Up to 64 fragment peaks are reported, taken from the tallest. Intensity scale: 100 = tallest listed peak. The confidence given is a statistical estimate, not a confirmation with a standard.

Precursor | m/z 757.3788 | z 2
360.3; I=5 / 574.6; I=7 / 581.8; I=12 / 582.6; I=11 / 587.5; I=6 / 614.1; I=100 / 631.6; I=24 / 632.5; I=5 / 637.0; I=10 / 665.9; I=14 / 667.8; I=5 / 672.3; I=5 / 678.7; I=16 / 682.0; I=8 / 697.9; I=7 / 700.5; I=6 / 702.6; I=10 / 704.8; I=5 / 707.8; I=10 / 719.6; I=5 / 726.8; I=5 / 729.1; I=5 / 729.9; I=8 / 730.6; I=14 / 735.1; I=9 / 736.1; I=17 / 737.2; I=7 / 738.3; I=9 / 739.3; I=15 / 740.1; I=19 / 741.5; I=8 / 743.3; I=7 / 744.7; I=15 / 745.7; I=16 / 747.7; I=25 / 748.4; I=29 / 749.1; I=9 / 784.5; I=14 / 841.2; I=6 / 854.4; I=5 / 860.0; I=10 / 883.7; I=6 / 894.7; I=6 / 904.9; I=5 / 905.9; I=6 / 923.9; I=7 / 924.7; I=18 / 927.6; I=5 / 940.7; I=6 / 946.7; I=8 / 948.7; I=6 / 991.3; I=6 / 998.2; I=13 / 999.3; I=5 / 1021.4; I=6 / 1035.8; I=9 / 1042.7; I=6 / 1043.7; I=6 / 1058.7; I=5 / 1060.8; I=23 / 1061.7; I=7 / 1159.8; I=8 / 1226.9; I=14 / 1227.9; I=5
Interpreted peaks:
614.1: y11^2
748.4: precursor-H2O^2
678.7: y12^2
1226.9: y11
587.5: y5
700.5: y6
927.6: b9
1227.9: y11+i
1058.7: y9
First choice: SAEPADDQLAEVLR, probability 0.99
Modified residues: none
Monoisotopic mass: 1512.7420 Da
Share of listed intensity explained: 26%
Bonds covered: 5 of 13
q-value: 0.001
Observed mass: 1512.743 Da
Order taken from the database: S1-A2, P4-A5, D6-Q8, A10-R14

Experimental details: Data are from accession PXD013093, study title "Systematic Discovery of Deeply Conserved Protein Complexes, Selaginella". Species sampled: Selaginella moellendorffii. Experimental condition: run type: fraction series; material: green tissue; extract: native protein extract, size exclusion chromatography; fraction: SEC fraction 12. The proteins underwent trypsin digestion. Note that the instrument was Orbitrap Fusion Lumos. Fragment masses are of low resolution, good to about 0.5 m/z.